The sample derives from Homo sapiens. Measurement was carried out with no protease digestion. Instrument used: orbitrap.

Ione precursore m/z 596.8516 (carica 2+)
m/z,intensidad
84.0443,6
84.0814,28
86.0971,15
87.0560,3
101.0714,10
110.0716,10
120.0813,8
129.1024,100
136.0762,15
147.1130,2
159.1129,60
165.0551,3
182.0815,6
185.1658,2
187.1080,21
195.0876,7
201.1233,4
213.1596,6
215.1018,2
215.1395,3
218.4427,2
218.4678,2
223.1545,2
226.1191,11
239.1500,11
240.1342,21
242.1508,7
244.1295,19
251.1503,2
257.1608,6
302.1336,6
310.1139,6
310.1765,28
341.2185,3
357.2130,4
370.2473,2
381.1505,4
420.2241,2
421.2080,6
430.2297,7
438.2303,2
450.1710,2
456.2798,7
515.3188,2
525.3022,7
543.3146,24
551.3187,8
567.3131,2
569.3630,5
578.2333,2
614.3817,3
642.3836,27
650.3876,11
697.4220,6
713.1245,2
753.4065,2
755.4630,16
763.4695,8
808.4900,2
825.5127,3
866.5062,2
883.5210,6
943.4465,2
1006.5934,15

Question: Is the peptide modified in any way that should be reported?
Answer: No, none to report.

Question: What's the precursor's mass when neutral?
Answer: From (m/z − 1.00728) × 2 we get 1191.689 Da.

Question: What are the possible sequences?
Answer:
1. SVDKIVIQKY (confidence 99%)

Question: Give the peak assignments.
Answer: y1 (182.0815), y2 (310.1765), y3 (438.2303), y4 (551.3187), y5 (650.3876), y6 (763.4695), y8 (1006.5934), b2 (187.1080), b3 (302.1336), b4 (430.2297), b5 (543.3146), b6 (642.3836), b7 (755.4630), b8 (883.5210), y3-H2O (420.2241), y3-NH3 (421.2080), b5-H2O (525.3022), b8-NH3 (866.5062), a2 (159.1129), a5 (515.3188), internal IV-CO (185.1658), internal IV (213.1596), internal VD (215.1018), internal IQ (242.1508), internal DK (244.1295), internal QK (257.1608), internal VIQ (341.2185), internal DKI (357.2130), internal IQK (370.2473), internal VDKI (456.2798), imm(Q-NH3) (84.0443), imm(K-NH3) (84.0814), imm(L/I) (86.0971), imm(Q) (101.0714), imm(Y) (136.0762)